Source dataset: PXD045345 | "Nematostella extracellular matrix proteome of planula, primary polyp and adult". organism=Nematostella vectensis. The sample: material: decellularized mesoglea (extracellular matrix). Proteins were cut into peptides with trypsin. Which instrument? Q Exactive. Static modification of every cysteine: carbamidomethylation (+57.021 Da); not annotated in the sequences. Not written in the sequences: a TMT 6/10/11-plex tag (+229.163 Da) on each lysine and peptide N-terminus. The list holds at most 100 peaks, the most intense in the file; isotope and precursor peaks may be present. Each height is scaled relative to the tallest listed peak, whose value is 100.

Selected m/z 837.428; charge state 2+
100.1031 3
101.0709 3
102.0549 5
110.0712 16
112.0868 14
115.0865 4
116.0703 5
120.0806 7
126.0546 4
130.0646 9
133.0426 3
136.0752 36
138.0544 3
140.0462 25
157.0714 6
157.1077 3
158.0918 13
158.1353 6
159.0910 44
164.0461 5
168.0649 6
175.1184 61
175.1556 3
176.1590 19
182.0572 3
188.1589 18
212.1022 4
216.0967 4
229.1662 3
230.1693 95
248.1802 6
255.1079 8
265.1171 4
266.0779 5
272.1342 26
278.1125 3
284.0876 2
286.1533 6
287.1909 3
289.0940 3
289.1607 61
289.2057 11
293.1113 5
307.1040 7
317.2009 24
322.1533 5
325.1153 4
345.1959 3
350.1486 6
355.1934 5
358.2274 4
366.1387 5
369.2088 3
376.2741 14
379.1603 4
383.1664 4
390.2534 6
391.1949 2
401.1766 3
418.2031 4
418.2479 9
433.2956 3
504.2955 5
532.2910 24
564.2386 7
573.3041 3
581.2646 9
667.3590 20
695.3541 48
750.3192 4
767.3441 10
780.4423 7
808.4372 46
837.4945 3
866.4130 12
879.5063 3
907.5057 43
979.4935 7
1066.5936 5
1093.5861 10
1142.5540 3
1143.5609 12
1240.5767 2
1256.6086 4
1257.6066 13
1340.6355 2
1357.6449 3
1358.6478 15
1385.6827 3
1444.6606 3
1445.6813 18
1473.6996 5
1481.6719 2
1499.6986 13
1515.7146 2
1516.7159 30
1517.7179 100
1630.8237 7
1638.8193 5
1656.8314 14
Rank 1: STNYIVWYENR
Confidence: 0.99
Modifications: only the fixed ones
Share of listed intensity explained: 60%
Backbone bonds with an ion: 10 of 10
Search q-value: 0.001
Residues the ladder does not order: none
Fragment matches: 175.1184: y1 | 289.1607: y2 | 418.2031: y3 | 581.2646: y4 | 767.3441: y5 | 866.4130: y6 | 979.4935: y7 | 1142.5540: y8 | 1256.6086: y9 | 1357.6449: y10 | 317.2009: b1 | 418.2479: b2 | 532.2910: b3 | 695.3541: b4 | 808.4372: b5 | 907.5057: b6 | 1093.5861: b7 | 1385.6827: b9 | 157.1077: y1-H2O | 158.0918: y1-NH3 | 272.1342: y2-NH3 | 401.1766: y3-NH3 | 564.2386: y4-NH3 | 750.3192: y5-NH3 | 289.2057: a1 | 390.2534: a2 | 504.2955: a3 | 667.3590: a4 | 780.4423: a5 | 879.5063: a6 | 216.0967: int. TN | 265.1171: int. YE-CO | 278.1125: int. NY | 286.1533: int. VW | 293.1113: int. YE | 322.1533: int. WY-CO | 350.1486: int. WY | 379.1603: int. TNY | 391.1949: int. NYI | 102.0549: E immonium | 112.0868: R-NH3 immonium | 136.0752: Y immonium | 159.0910: W immonium | 230.1693: cleaved tag